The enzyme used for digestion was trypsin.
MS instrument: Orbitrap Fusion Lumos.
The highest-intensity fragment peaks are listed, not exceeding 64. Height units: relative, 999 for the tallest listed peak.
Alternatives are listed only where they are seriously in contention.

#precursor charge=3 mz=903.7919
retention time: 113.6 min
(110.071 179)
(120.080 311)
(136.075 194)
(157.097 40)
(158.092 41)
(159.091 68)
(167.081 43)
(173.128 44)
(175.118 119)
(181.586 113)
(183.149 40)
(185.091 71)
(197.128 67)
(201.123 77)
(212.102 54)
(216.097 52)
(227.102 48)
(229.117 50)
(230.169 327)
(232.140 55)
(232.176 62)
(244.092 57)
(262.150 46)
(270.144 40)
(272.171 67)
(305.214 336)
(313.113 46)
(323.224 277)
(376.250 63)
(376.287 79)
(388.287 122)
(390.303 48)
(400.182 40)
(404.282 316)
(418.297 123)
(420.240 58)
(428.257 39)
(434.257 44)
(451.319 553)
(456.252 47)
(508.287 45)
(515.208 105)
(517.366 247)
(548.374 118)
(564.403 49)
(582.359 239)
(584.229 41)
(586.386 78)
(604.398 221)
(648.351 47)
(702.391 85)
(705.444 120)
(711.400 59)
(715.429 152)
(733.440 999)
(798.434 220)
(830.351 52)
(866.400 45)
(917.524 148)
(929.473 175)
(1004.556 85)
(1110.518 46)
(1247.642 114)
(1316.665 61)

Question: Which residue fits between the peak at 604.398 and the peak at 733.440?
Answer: The interval measures 129.042 and matches glutamate (E), residue mass 129.043.

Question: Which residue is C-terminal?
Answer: K = lysine.

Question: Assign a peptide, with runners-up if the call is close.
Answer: (tmtpro)-VLSEPSSQDSLDAFMSEMK(tmtpro) [very strong, 99%]

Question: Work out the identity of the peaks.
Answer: 120.080 imm F; 157.097 int PS-CO; 167.081 int PS-H2O; 173.128 int LS-CO; 185.091 int PS; 201.123 int LS; 216.097 int SQ; 227.102 int EP; 229.117 int LD; 244.092 int QD; 305.214 whole tag; 376.287 a1; 400.182 int PSSQ; 404.282 b1; 451.319 y1; 515.208 int PSSQD; 517.366 b2; 582.359 y2; 586.386 b3-H2O; 604.398 b3; 705.444 a4; 711.400 y3; 715.429 b4-H2O; 733.440 b4; 798.434 y4; 917.524 b6; 929.473 y5; 1004.556 b7; 1247.642 b9; 1316.665 b10-H2O

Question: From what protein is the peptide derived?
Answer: Solute carrier family 4 (anion exchanger), member 1, adaptor protein (Slc4a1ap, E9PX68), residues 472 to 490.

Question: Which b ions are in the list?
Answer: b1, b2, b3, b4, b6, b7 and b9.

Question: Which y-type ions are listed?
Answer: y1, y2, y3, y4 and y5.